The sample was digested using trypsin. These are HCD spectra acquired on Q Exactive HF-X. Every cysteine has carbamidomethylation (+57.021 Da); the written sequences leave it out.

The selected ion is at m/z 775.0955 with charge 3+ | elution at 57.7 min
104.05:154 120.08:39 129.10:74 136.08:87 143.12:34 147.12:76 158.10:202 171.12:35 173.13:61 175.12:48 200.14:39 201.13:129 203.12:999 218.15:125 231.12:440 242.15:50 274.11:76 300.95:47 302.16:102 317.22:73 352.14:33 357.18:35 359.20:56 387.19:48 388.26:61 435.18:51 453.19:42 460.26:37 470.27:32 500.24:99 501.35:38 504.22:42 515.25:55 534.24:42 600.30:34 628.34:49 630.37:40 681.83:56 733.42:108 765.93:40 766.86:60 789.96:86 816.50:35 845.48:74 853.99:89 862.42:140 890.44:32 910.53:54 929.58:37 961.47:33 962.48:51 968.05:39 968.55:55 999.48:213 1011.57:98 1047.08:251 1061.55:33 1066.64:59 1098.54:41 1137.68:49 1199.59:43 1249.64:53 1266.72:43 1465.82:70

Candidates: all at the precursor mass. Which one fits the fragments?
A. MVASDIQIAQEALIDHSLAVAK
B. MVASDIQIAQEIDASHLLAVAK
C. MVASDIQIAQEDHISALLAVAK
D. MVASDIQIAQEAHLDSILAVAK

D

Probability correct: 0.99
Peak identities: 104.05 (immonium M), 129.10 (y1-H2O), 143.12 (int(VA-CO)), 147.12 (y1), 171.12 (int(VA)), 200.14 (y2-H2O), 201.13 (y2-NH3), 203.12 (a2), 218.15 (y2), 231.12 (b2), 242.15 (int(IQ)), 274.11 (int(ASD)), 302.16 (b3), 317.22 (y3), 357.18 (int(DIQ)), 387.19 (int(ASDI)), 388.26 (y4), 470.27 (int(DIQI)), 501.35 (y5), 504.22 (b5), 733.42 (y14++), 789.96 (y15++), 816.50 (y8), 845.48 (y16-NH3++), 853.99 (y16++), 910.53 (y17++), 929.58 (y9), 968.05 (y18++), 968.55 (y18++ iso1), 1011.57 (y19++), 1047.08 (y20++), 1066.64 (y10), 1137.68 (y11), 1266.72 (y12), 1465.82 (y14)